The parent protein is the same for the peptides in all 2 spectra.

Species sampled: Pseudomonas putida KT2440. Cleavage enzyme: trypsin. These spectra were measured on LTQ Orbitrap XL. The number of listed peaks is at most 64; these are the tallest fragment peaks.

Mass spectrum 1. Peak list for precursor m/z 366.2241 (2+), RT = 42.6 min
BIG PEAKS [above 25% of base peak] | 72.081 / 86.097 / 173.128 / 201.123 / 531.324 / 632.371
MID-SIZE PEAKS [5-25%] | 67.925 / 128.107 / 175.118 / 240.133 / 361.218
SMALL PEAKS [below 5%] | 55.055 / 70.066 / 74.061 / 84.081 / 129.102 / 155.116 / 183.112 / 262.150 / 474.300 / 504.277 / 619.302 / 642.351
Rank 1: VTGIVSR
Confidence in the match: firm
Marked peaks:
72.081	immonium V
74.061	immonium T
86.097	immonium L/I
173.128	a2
175.118	y1
183.112	b2-H2O
201.123	b2
240.133	b3-H2O
262.150	y2
361.218	y3
474.300	y4
531.324	y5
632.371	y6

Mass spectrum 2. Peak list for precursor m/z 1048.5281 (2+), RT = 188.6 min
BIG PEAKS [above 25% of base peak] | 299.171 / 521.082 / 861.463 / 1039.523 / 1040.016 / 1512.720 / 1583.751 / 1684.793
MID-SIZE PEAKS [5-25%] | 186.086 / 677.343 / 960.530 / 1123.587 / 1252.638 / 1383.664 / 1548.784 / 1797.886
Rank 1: QGIITAEMEYVAIRENMK
Confidence in the match: firm
Marked peaks:
186.086	b2
299.171	b3
677.343	y5
861.463	y7
960.530	y8
1039.523	precursor-H2O^2
1040.016	precursor-NH3^2
1123.587	y9
1252.638	y10
1383.664	y11
1512.720	y12
1583.751	y13
1684.793	y14
1797.886	y15

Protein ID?
Phosphomethylpyrimidine synthase (thiC, Q88DA5).

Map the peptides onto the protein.
QGIITAEMEYVAIRENMK (147-164), VTGIVSR (341-347).

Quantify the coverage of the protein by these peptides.
Covered: 25 of 626 residues = 4%.